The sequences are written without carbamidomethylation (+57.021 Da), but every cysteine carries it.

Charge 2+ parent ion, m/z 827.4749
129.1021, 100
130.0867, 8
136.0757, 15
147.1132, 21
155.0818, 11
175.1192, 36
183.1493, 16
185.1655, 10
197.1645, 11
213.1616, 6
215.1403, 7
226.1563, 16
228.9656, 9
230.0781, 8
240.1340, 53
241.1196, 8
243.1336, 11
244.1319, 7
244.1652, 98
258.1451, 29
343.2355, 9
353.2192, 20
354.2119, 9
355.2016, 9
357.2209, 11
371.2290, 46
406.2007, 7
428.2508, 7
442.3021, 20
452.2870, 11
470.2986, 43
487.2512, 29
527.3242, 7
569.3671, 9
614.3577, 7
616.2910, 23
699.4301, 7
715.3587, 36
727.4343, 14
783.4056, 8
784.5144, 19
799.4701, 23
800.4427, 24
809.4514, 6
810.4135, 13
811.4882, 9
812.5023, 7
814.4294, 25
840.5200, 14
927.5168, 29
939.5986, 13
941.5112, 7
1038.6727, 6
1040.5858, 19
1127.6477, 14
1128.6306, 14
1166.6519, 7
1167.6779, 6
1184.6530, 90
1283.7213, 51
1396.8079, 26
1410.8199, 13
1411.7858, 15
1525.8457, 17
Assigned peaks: 129.10 = y1-H2O; 244.17 = y2; 1184.65 = y12; 240.13 = b2-H2O; 1283.72 = y13; 371.23 = b3; 470.30 = b4; 715.36 = y7; 487.25 = y5; 927.52 = y9; 258.15 = b2; 1396.81 = y14; 814.43 = y8; 616.29 = y6; 147.11 = y1; 442.30 = a4; 353.22 = b3-H2O; 1040.59 = y10; 1525.85 = y15; 226.16 = y2-H2O; 840.52 = b8; 727.43 = b7; 939.60 = b9; 243.13 = int. EI; 452.29 = b4-H2O; 185.17 = int. IV-CO; 355.20 = y3-H2O; 343.24 = a3; 241.12 = b2-NH3; 130.09 = y1-NH3; 527.32 = b5; 614.36 = b6; 215.14 = int. EI-CO; 1166.65 = y12-H2O; 213.16 = int. IV
Ranked matches:
  KEIVGSLLVVEGGEPK, confident
PTMs: none | Mass error: +0.2 ppm | Matched intensity: 73% | Cleavages seen: 13 of 15 | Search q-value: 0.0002 | Neutral mass: 1652.935 Da

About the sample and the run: The sample: organism: Metallosphaera javensis and Candidatus Micrarchaeota ARM-1; material: whole cells; treatment: co-culture with symbiont ARM-1. Cleavage enzyme: trypsin. Acquisition: HCD on Orbitrap Exploris 480.